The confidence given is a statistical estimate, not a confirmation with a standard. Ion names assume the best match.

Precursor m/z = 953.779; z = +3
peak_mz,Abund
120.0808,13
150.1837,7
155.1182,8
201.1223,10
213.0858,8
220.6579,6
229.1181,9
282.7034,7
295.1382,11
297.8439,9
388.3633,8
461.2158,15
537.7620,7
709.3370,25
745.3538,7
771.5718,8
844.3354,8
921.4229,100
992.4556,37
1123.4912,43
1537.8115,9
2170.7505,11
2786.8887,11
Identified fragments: 709.3370 (y6); 921.4229 (y8 +PD); 461.2158 (y8++); 992.4556 (y9 +A); 1123.4912 (y10 +M); 229.1181 (b2 +DI); 201.1223 (a2); 213.0858 (int(PD)); 120.0808 (immonium F)
Ranked matches:
1. DIFPNTVFADSNIDSVMAPDAFVC[Carbamidomethyl]GR with an M+1 precursor, 0.60
2. none of these, 0.40
Measured neutral mass: 2858.315 Da (M+1 peak)

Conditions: The biological source of the sample is Homo sapiens. Sample details: fraction: 02. The protein sample was treated with trypsin for digestion. Peptides were fragmented with HCD.